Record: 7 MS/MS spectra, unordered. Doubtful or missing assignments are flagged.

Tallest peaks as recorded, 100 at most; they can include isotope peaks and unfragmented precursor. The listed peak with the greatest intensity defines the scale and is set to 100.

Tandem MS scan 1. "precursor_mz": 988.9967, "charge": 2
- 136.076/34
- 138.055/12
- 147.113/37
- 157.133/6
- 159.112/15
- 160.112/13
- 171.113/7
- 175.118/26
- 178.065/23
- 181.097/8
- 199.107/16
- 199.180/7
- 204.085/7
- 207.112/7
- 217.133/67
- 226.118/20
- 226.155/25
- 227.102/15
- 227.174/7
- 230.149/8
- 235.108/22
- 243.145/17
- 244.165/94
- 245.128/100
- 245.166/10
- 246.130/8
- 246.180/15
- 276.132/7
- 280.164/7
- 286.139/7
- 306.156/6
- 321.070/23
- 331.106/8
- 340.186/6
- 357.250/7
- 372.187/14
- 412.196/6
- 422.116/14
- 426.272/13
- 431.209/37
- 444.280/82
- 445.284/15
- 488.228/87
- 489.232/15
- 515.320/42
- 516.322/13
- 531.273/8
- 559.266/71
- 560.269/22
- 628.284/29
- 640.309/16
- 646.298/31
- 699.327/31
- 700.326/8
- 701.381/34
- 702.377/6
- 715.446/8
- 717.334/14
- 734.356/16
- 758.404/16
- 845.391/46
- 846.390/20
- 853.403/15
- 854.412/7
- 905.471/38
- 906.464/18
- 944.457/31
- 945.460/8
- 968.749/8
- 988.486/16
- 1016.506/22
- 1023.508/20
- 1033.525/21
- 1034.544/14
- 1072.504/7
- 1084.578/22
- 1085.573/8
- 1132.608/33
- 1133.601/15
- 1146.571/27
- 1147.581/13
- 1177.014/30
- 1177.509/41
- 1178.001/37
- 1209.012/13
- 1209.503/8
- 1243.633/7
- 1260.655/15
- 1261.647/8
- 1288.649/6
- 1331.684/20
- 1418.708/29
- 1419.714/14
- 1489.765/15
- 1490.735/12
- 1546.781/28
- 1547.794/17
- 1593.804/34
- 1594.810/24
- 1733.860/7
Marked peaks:
m/z 147.11: y(1)
m/z 246.18: y(2)
m/z 444.28: y(4)
m/z 515.32: y(5)
m/z 701.38: y(7)
m/z 905.47: y(9)
m/z 1033.53: y(10)
m/z 1132.61: y(11)
m/z 1260.66: y(12)
m/z 1331.68: y(13)
m/z 646.30: b(6)
m/z 717.33: b(7)
m/z 845.39: b(8)
m/z 944.46: b(9)
m/z 1072.50: b(10)
m/z 426.27: y(4)-H2O
m/z 1016.51: y(10)-NH3
m/z 1243.63: y(12)-NH3
m/z 628.28: b(6)-H2O
m/z 699.33: b(7)-H2O
m/z 372.19: int. ATAQ
m/z 445.28: y(4) iso1
m/z 516.32: y(5) iso1
m/z 700.33: b(7)-H2O iso1
m/z 846.39: b(8) iso1
m/z 945.46: b(9) iso1
Call: (+26.02)-FGWGATAQVQGFGEAPTVK
Confidence in the match: leaning, 75%
Also possible: (+26.02)-FGWAGTAQVQGFGEAPTVK [doubtful, 5%]
The order of two neighbouring residues is in doubt.
Neutral mass: 1975.979 Da

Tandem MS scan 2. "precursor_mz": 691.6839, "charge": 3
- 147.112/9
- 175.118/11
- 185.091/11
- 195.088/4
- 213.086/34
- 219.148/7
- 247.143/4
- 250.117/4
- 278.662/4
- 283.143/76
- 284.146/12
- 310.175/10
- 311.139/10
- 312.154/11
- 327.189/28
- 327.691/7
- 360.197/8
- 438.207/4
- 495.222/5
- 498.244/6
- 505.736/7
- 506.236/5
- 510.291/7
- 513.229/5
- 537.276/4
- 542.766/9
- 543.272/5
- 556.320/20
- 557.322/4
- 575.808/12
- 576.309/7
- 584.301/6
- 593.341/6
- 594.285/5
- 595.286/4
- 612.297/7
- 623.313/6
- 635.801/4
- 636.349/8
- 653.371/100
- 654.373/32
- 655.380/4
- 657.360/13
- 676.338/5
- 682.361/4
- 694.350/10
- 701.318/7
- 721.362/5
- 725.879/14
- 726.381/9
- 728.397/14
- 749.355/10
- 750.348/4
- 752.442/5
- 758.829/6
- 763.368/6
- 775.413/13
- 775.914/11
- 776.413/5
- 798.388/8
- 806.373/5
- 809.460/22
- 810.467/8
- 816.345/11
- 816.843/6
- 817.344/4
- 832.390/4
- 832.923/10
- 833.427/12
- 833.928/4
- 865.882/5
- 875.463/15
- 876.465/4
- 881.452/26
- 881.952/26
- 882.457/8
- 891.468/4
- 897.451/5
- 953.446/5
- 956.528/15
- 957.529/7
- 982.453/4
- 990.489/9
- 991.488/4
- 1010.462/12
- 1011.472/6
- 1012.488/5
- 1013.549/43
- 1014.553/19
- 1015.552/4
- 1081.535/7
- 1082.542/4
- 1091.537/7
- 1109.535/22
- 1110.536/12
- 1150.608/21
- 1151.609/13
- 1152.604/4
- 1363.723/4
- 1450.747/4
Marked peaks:
m/z 175.12: y(1)
m/z 360.20: y(3)
m/z 556.32: y(5)
m/z 278.66: y(5) 2+
m/z 653.37: y(6)
m/z 327.19: y(6) 2+
m/z 752.44: y(7)
m/z 809.46: y(8)
m/z 956.53: y(9)
m/z 1013.55: y(10)
m/z 1150.61: y(11)
m/z 575.81: y(11) 2+
m/z 1363.72: y(14)
m/z 682.36: y(14) 2+
m/z 1450.75: y(15)
m/z 725.88: y(15) 2+
m/z 775.41: y(16) 2+
m/z 832.92: y(17) 2+
m/z 881.45: y(18) 2+
m/z 311.14: b(2)
m/z 636.35: y(6)-NH3
m/z 798.39: b(16)-H2O 2+
m/z 283.14: a(2)
m/z 185.09: int. PD-CO
m/z 195.09: int. HG
m/z 213.09: int. PD
m/z 312.15: int. PDV
m/z 513.23: int. PDVSGG
m/z 284.15: a(2) iso1
m/z 327.69: y(6) 2+ iso1
m/z 557.32: y(5) iso1
m/z 576.31: y(11) 2+ iso1
m/z 654.37: y(6) iso1
m/z 655.38: y(6) iso2
m/z 726.38: y(15) 2+ iso1
m/z 775.91: y(16) 2+ iso1
m/z 776.41: y(16) 2+ iso2
m/z 810.47: y(8) iso1
m/z 833.43: y(17) 2+ iso1
m/z 833.93: y(17) 2+ iso2
m/z 881.95: y(18) 2+ iso1
m/z 882.46: y(18) 2+ iso2
m/z 957.53: y(9) iso1
m/z 1014.55: y(10) iso1
m/z 1015.55: y(10) iso2
m/z 1151.61: y(11) iso1
m/z 1152.60: y(11) iso2
Call: YFPDVSGGVHGFGVPPVGQR at M+1
Confidence in the match: confident, 99%
Neutral mass: 2072.030 Da (M+1 peak)

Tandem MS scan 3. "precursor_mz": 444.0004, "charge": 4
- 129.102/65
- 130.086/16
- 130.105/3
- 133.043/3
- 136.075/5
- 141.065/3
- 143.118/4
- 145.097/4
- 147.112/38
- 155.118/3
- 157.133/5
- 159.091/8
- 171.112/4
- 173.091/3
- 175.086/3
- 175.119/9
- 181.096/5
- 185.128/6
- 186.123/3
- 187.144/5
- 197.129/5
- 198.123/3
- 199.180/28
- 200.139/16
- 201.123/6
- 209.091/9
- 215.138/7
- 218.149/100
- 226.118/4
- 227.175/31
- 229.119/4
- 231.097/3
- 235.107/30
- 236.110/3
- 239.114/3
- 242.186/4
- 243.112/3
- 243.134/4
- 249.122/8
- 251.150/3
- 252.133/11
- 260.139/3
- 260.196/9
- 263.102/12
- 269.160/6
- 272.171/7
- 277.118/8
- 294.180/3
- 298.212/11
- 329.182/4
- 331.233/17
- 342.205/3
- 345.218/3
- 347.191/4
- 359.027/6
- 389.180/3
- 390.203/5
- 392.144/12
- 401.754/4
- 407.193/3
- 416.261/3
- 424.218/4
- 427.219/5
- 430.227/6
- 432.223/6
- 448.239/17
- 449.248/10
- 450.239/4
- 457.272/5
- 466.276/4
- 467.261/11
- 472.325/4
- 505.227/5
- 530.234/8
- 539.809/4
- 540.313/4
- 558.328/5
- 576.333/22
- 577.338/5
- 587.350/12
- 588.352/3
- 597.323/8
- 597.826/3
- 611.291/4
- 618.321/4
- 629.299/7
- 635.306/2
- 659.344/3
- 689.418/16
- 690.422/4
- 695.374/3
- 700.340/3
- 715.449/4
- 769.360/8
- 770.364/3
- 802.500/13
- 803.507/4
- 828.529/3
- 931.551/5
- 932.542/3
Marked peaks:
m/z 147.11: y(1)
m/z 218.15: y(2)
m/z 347.19: y(3)
m/z 448.24: y(4)
m/z 576.33: y(5)
m/z 689.42: y(6)
m/z 802.50: y(7)
m/z 401.75: y(7) 2+
m/z 931.55: y(8)
m/z 466.28: y(8) 2+
m/z 539.81: y(9) 2+
m/z 597.32: y(10) 2+
m/z 141.07: b(1)
m/z 269.16: b(2)
m/z 467.26: b(4)
m/z 695.37: b(6)
m/z 129.10: y(1)-H2O
m/z 130.09: y(1)-NH3
m/z 200.14: y(2)-H2O
m/z 201.12: y(2)-NH3
m/z 329.18: y(3)-H2O
m/z 430.23: y(4)-H2O
m/z 558.33: y(5)-H2O
m/z 457.27: y(8)-H2O 2+
m/z 251.15: b(2)-H2O
m/z 252.13: b(2)-NH3
m/z 390.20: int. FEL
m/z 392.14: int. DFE
m/z 427.22: int. PTLD
m/z 505.23: int. LDFE
m/z 130.11: y(1)-H2O iso1
m/z 540.31: y(9) 2+ iso1
m/z 577.34: y(5) iso1
m/z 597.83: y(10) 2+ iso1
m/z 690.42: y(6) iso1
m/z 803.51: y(7) iso1
Call: (+26.02)-NKPTLDFELIKTEAK
Confidence in the match: fairly confident, 90%
Neutral mass: 1771.972 Da

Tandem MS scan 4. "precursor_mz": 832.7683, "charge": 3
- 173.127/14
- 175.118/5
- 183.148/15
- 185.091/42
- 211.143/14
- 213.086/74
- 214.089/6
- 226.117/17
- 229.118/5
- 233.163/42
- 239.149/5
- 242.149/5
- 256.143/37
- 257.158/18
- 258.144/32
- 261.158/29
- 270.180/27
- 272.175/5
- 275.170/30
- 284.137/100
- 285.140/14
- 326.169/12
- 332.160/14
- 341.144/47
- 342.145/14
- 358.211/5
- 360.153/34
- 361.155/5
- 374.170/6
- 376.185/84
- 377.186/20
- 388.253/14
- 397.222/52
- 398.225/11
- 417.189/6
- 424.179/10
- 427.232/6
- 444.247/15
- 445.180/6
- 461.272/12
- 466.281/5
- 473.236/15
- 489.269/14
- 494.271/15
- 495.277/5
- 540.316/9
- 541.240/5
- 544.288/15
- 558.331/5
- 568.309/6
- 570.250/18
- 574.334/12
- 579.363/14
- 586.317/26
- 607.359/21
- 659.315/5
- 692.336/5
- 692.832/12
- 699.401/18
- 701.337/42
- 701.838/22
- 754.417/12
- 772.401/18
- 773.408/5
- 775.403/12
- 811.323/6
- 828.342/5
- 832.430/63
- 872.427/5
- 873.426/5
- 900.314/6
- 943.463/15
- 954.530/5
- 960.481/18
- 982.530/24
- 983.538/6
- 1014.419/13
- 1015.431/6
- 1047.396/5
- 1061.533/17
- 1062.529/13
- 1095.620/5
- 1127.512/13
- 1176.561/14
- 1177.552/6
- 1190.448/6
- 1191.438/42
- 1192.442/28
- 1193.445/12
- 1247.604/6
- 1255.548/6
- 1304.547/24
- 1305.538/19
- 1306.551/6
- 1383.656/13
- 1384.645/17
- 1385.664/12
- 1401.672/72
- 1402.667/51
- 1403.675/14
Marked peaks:
m/z 275.17: y(2)
m/z 388.25: y(3)
m/z 574.33: y(4)
m/z 775.40: y(6)
m/z 960.48: y(8)
m/z 1061.53: y(9)
m/z 1176.56: y(10)
m/z 1247.60: y(11)
m/z 1401.67: y(13)
m/z 701.34: y(13) 2+
m/z 261.16: b(2)
m/z 376.19: b(3)
m/z 489.27: b(4)
m/z 586.32: b(5)
m/z 699.40: b(6)
m/z 982.53: b(8)
m/z 1095.62: b(9)
m/z 257.16: y(2)-H2O
m/z 258.14: y(2)-NH3
m/z 943.46: y(8)-NH3
m/z 1383.66: y(13)-H2O
m/z 1384.65: y(13)-NH3
m/z 692.34: y(13)-H2O 2+
m/z 692.83: y(13)-NH3 2+
m/z 568.31: b(5)-H2O
m/z 233.16: a(2)
m/z 461.27: a(4)
m/z 226.12: int. PGA
m/z 326.17: int. DLP
m/z 341.14: int. PGAD
m/z 397.22: int. LPW
m/z 445.18: int. GSNW
m/z 494.27: int. PLPW
m/z 570.25: int. PGADTQ
m/z 607.36: int. PLPWL
m/z 342.15: int. PGAD iso1
m/z 377.19: b(3) iso1
m/z 398.23: int. LPW iso1
m/z 495.28: int. PLPW iso1
m/z 701.84: y(13) 2+ iso1
m/z 983.54: b(8) iso1
m/z 1062.53: y(9) iso1
m/z 1402.67: y(13) iso1
m/z 1403.68: y(13) iso2
Call: FLDLPLPWLPGADTQGSNWIQK
Confidence in the match: confident, 99%
Neutral mass: 2495.283 Da
Specificity: one end was not made by the enzyme

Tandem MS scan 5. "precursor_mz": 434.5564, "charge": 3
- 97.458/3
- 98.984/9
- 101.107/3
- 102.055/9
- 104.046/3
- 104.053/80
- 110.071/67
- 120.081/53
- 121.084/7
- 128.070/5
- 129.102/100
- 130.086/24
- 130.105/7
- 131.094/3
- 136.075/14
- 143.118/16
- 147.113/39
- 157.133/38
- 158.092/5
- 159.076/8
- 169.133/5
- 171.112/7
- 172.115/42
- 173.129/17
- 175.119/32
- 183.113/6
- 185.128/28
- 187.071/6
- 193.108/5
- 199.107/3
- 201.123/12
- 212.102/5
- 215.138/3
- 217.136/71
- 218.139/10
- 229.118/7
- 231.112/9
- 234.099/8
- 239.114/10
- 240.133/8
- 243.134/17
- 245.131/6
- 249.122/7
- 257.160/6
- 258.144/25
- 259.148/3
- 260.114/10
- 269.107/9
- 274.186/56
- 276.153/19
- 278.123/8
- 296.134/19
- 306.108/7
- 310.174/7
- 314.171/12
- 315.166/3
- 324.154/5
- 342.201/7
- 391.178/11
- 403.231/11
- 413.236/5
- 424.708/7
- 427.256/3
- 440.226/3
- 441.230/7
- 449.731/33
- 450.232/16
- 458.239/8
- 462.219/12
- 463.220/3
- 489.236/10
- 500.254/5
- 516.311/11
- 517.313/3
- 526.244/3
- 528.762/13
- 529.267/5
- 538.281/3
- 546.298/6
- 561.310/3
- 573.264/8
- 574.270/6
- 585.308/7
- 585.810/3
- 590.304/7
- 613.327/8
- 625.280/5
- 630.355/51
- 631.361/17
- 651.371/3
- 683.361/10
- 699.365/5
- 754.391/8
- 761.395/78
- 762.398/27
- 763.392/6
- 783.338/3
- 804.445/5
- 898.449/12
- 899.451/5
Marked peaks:
m/z 175.12: y(1)
m/z 274.19: y(2)
m/z 403.23: y(3)
m/z 516.31: y(4)
m/z 630.36: y(5)
m/z 761.40: y(6)
m/z 898.45: y(7)
m/z 449.73: y(7) 2+
m/z 500.25: y(8) 2+
m/z 528.76: y(9) 2+
m/z 585.31: y(10) 2+
m/z 245.13: b(2)
m/z 158.09: y(1)-NH3
m/z 257.16: y(2)-NH3
m/z 613.33: y(5)-NH3
m/z 217.14: a(2)
m/z 143.12: int. LG-CO
m/z 159.08: int. GT
m/z 171.11: int. LG
m/z 201.12: int. EV-CO
m/z 215.14: int. LE-CO
m/z 229.12: int. EV
m/z 239.11: int. TH
m/z 243.13: int. LE
m/z 269.11: int. HM
m/z 278.12: int. GTH-H2O
m/z 296.13: int. GTH
m/z 342.20: int. LEV
m/z 102.06: imm(E)
m/z 104.05: imm(M)
m/z 110.07: imm(H)
m/z 218.14: a(2) iso1
m/z 450.23: y(7) 2+ iso1
m/z 517.31: y(4) iso1
m/z 529.27: y(9) 2+ iso1
m/z 585.81: y(10) 2+ iso1
m/z 631.36: y(5) iso1
m/z 762.40: y(6) iso1
m/z 899.45: y(7) iso1
Call: MLGTHMNLEVR at M+1
Confidence in the match: confident, 99%
Neutral mass: 1300.647 Da (M+1 peak)

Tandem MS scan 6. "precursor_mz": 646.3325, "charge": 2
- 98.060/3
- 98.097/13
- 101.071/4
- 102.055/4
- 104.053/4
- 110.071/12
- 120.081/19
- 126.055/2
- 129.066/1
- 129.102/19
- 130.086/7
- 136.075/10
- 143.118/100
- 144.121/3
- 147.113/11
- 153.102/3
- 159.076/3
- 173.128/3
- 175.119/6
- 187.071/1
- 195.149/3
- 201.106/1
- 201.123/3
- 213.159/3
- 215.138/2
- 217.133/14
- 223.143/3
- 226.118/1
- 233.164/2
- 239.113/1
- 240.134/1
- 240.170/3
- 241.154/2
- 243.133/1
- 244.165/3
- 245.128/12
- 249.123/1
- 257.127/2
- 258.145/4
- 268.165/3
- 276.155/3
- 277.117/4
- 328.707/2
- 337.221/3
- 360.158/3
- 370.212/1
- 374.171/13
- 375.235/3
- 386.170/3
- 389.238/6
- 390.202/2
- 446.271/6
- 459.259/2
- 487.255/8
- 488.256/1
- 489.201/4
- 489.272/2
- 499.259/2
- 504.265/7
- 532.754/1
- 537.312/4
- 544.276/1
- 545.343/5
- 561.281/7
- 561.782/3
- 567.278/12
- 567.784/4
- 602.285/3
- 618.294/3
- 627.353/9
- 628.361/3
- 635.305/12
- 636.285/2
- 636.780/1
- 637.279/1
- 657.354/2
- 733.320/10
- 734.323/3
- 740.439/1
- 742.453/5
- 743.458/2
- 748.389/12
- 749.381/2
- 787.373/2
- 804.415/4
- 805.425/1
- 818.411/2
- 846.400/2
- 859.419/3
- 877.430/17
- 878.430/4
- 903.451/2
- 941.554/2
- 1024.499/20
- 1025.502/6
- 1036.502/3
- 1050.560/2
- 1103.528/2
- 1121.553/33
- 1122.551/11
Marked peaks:
m/z 147.11: y(1)
m/z 276.16: y(2)
m/z 389.24: y(3)
m/z 504.27: y(4)
m/z 635.31: y(5)
m/z 748.39: y(6)
m/z 877.43: y(7)
m/z 1024.50: y(8)
m/z 1121.55: y(9)
m/z 561.28: y(9) 2+
m/z 268.17: b(2)
m/z 544.28: b(4)
m/z 657.35: b(5)
m/z 129.10: y(1)-H2O
m/z 130.09: y(1)-NH3
m/z 258.15: y(2)-H2O
m/z 859.42: y(7)-H2O
m/z 143.12: a(1)
m/z 240.17: a(2)
m/z 215.14: int. EI-CO
m/z 217.13: int. PF-CO
m/z 243.13: int. EI
m/z 245.13: int. PF
m/z 249.12: int. FE-CO
m/z 277.12: int. FE
m/z 360.16: int. IMD
m/z 374.17: int. PFE
m/z 390.20: int. FEI
m/z 487.26: int. PFEI
m/z 489.20: int. EIMD
m/z 618.29: int. PFEIM
m/z 733.32: int. PFEIMD
m/z 102.06: imm(E)
m/z 104.05: imm(M)
m/z 120.08: imm(F)
m/z 144.12: a(1) iso1
m/z 488.26: int. PFEI iso1
m/z 561.78: y(9) 2+ iso1
m/z 734.32: int. PFEIMD iso1
m/z 878.43: y(7) iso1
m/z 1025.50: y(8) iso1
m/z 1122.55: y(9) iso1
Call: (+57.02)-IPFEIMDLEK
Confidence in the match: fairly confident, 90%
Neutral mass: 1290.650 Da

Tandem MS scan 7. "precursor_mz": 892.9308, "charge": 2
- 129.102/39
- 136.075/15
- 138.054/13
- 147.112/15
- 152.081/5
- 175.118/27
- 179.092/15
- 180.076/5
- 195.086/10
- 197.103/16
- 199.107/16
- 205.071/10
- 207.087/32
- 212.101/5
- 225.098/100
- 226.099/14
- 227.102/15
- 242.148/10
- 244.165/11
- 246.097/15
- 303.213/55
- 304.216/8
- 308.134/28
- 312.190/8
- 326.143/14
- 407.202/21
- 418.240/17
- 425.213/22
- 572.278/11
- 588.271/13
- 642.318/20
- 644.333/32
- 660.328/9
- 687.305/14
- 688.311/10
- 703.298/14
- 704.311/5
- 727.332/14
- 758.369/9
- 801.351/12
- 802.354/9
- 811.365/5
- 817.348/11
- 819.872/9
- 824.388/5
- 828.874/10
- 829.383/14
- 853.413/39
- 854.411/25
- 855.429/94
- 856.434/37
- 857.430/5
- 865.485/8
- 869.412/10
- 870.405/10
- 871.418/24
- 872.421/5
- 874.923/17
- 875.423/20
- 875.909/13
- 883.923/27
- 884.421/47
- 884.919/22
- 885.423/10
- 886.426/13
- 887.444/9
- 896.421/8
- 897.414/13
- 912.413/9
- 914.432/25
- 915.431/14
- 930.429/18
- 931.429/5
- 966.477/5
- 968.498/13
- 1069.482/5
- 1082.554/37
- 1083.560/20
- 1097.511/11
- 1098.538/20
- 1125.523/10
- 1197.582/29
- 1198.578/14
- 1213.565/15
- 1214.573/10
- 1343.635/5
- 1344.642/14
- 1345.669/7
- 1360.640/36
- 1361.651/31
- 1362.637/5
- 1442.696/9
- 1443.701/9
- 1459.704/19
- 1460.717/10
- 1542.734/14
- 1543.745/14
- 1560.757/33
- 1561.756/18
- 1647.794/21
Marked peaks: no ion series assigned
Call: no peptide assigned
Neutral mass: 1783.847 Da

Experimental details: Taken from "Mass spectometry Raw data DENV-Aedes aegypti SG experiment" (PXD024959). Organisms in this study: Aedes aegypti and Dengue virus. Proteins were cut into peptides with trypsin.